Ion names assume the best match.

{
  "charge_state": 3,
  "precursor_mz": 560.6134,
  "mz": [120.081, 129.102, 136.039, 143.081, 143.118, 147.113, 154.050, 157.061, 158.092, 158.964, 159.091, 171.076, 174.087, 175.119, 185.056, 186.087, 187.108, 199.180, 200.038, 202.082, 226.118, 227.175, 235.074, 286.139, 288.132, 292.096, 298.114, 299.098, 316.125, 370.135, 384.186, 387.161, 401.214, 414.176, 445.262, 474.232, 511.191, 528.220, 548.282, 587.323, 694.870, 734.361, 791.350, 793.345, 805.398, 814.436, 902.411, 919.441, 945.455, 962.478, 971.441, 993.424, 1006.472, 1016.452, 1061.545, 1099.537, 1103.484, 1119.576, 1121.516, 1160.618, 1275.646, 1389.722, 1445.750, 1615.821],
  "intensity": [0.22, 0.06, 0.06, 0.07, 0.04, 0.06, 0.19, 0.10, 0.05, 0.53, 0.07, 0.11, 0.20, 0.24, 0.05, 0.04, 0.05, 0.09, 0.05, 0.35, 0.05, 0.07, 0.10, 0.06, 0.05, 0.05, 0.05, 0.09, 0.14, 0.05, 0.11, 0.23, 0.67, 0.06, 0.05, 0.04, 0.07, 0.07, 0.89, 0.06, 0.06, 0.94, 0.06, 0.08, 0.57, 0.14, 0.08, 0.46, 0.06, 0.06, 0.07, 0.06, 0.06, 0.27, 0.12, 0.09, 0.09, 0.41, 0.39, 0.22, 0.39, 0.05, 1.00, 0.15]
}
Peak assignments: 158.092 -> y1-NH3; 171.076 -> b2-CH4SO; 175.119 -> y1; 235.074 -> b2; 286.139 -> int(GID); 292.096 -> b3; 445.262 -> y3; 694.870 -> y12++; 945.455 -> y8-NH3; 1061.545 -> y9; 1160.618 -> y10; 1275.646 -> y11; 1445.750 -> y13
Candidates, best first:
  SM(ox)GIDVVMLTGDNRR, 99%
Modifications: oxidation on M2 | Theoretical neutral mass: 1678.8131 Da | Precursor error: +3.1 ppm | Share of listed intensity explained: 22% | Bond coverage: 7 of 14 | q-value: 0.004 | Organism: Candidatus Nitrosocaldus | Observed mass: 1678.818 Da | Order taken from the database: S1-M2, V7-D12, N13-R14

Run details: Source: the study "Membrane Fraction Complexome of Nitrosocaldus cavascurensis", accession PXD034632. Organism(s): Candidatus Nitrosocaldus cavascurensis. The study investigates the subunit composition of the archaeal ammonia monooxygenase (AMO) complex using blue-native PAGE complexome profiling of membrane protein complexes. This dataset covers the thermophilic ammonia-oxidizing archaeon Nitrosocaldus cavascurensis, grown as a bioreactor batch culture; selected gel bands from one membrane preparation were analysed by mass spectrometry. Recorded for this sample: material: cell membrane fraction; medium: freshwater medium with 1 mM ammonium chloride and 1 mM pyruvate; setting: bioreactor batch culture at 68 °C, pH 7.0; extract: n-dodecyl-beta-D-maltoside solubilized membrane proteins, blue-native PAGE gel bands. Peptides were generated by digestion with trypsin. Run on Q Exactive HF. Peaks come from MaxQuant's processed lists, in which most multiply charged fragments are given as 1+.